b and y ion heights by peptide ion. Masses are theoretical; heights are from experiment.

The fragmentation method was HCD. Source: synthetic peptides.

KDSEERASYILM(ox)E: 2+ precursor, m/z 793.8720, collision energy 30
> 148.060 : 8 [y1]
> 244.129 : 11 [b2]
> 295.096 : 100 [y2]
> 408.180 : 48 [y3]
> 452.212 : 3 [b8²⁺]
> 460.204 : 4 [b4]
> 521.264 : 4 [y4]
> 533.744 : 34 [b9²⁺]
> 589.246 : 3 [b5]
> 590.286 : 72 [b10²⁺]
> 646.828 : 75 [b11²⁺]
> 684.327 : 2 [y5]
> 720.345 : 39 [b12²⁺]
> 745.348 : 6 [b6]
> 771.359 : 2 [y6]
> 816.385 : 5 [b7]
> 903.417 : 10 [b8]
> 998.498 : 3 [y8]
> 1066.480 : 30 [b9]
> 1127.540 : 4 [y9]
> 1179.564 : 66 [b10]
> 1292.648 : 44 [b11]
> 1343.615 : 8 [y11]
> 1458.642 : 6 [y12]

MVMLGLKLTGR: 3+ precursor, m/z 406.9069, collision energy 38
> 175.119 : 29 [y1]
> 231.116 : 27 [b2]
> 232.140 : 10 [y2]
> 287.687 : 16 [y5²⁺]
> 333.188 : 43 [y3]
> 344.229 : 3 [y6²⁺]
> 372.740 : 19 [y7²⁺]
> 429.282 : 18 [y8²⁺]
> 446.272 : 87 [y4]
> 494.802 : 8 [y9²⁺]
> 574.367 : 62 [y5]
> 687.451 : 18 [y6]
> 744.473 : 100 [y7]
> 857.557 : 41 [y8]
> 988.597 : 6 [y9]

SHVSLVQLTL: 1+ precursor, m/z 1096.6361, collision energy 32
> 225.098 : 79 [b2]
> 324.167 : 91 [b3]
> 411.199 : 66 [b4]
> 474.292 : 5 [y4]
> 524.283 : 78 [b5]
> 623.351 : 100 [b6]
> 751.410 : 76 [b7]
> 864.494 : 48 [b8]
> 965.541 : 11 [b9]

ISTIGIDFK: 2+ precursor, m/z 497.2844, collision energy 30
> 147.113 : 6 [y1]
> 201.123 : 35 [b2]
> 294.181 : 50 [y2]
> 302.171 : 5 [b3]
> 346.703 : 6 [y6²⁺]
> 409.208 : 25 [y3]
> 415.255 : 1 [b4]
> 472.277 : 2 [b5]
> 522.292 : 7 [y4]
> 579.314 : 100 [y5]
> 692.398 : 42 [y6]
> 793.445 : 78 [y7]
> 880.477 : 95 [y8]

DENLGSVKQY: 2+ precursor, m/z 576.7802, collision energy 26
> 182.081 : 29 [y1]
> 245.077 : 50 [b2]
> 310.140 : 17 [y2]
> 359.120 : 94 [b3]
> 422.214 : 2 [b8²⁺]
> 438.235 : 30 [y3]
> 454.745 : 4 [y8²⁺]
> 472.204 : 21 [b4]
> 486.243 : 4 [b9²⁺]
> 529.225 : 6 [b5]
> 537.303 : 10 [y4]
> 616.257 : 4 [b6]
> 624.335 : 15 [y5]
> 681.357 : 100 [y6]
> 715.326 : 5 [b7]
> 794.441 : 19 [y7]
> 843.421 : 3 [b8]
> 908.484 : 19 [y8]
> 971.479 : 18 [b9]

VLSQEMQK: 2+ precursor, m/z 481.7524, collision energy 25
> 147.113 : 2 [y1]
> 213.160 : 24 [b2]
> 275.171 : 2 [y2]
> 300.192 : 2 [b3]
> 375.676 : 4 [y6²⁺]
> 406.212 : 2 [y3]
> 432.218 : 5 [y7²⁺]
> 535.254 : 4 [y4]
> 663.313 : 5 [y5]
> 750.345 : 100 [y6]
> 863.429 : 16 [y7]

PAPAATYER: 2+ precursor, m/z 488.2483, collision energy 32
> 169.097 : 49 [b2]
> 175.119 : 7 [y1]
> 266.150 : 1 [b3]
> 304.162 : 1 [y2]
> 337.187 : 1 [b4]
> 404.203 : 100 [y7²⁺]
> 439.722 : 4 [y8²⁺]
> 467.225 : 5 [y3]
> 568.273 : 14 [y4]
> 639.310 : 44 [y5]
> 710.347 : 42 [y6]
> 807.400 : 79 [y7]
> 878.437 : 11 [y8]

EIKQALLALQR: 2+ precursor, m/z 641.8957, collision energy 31
> 175.119 : 10 [y1]
> 243.134 : 7 [b2]
> 303.178 : 8 [y2]
> 371.229 : 8 [b3]
> 416.262 : 18 [y3]
> 487.299 : 36 [y4]
> 499.287 : 16 [b4]
> 520.832 : 89 [y9²⁺]
> 570.325 : 5 [b5]
> 577.374 : 9 [y10²⁺]
> 600.383 : 44 [y5]
> 683.409 : 3 [b6]
> 713.467 : 45 [y6]
> 784.504 : 95 [y7]
> 912.562 : 100 [y8]
> 1040.657 : 24 [y9]